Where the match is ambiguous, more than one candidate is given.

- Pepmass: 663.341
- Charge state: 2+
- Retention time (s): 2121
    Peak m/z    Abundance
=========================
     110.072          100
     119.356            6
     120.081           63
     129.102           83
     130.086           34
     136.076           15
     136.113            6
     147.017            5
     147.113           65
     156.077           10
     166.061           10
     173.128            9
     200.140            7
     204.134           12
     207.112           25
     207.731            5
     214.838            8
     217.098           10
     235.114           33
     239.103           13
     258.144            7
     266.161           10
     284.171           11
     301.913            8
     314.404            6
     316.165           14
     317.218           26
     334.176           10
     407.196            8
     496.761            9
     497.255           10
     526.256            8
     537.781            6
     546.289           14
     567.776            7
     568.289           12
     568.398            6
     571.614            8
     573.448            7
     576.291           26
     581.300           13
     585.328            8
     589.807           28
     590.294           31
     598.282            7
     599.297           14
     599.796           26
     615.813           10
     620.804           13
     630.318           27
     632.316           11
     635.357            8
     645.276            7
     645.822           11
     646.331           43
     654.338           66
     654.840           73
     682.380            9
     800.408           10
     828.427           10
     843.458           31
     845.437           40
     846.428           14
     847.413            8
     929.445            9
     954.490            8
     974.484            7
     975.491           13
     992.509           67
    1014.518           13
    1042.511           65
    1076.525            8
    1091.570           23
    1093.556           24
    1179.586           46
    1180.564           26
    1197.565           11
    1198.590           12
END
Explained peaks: 147.113 -> y1, 284.171 -> y2, 682.380 -> y5, 845.437 -> y6, 992.509 -> y7, 496.761 -> y7++, 1091.570 -> y8, 546.289 -> y8++, 589.807 -> y9++, 334.176 -> b3, 800.408 -> b6, 1042.511 -> b8, 590.294 -> b9++, 129.102 -> y1-H2O, 130.086 -> y1-NH3, 266.161 -> y2-H2O, 975.491 -> y7-NH3, 537.781 -> y8-NH3++, 581.300 -> y9-NH3++, 217.098 -> b2-H2O, 316.165 -> b3-H2O, 207.112 -> a2, 1014.518 -> a8, 654.338 -> prec-H2O++, 110.072 -> imm(H), 120.081 -> imm(F), 136.076 -> imm(Y), 654.840 -> prec-H2O++ isotope
Interpretation: FSVFYRNQHK
Confidence: 99%
Mods: none | Molecular formula: C62H88N18O15 | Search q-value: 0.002 | Protein: Phytanoyl-CoA hydroxylase-interacting protein-like (Phyhipl, Q8BGT8) | Location: 182-191 | Species: Mus musculus | Observed mass: 1324.667 Da

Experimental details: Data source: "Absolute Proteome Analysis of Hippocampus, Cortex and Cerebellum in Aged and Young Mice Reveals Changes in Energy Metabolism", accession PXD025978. The sample is from Mus musculus. Recorded for this sample: strain: C57BL/10J; extract: SDS lysate, MED FASP LysC and trypsin digest. Protein digestion was performed with trypsin. Acquisition details: instrument Q Exactive HF, fragmentation HCD.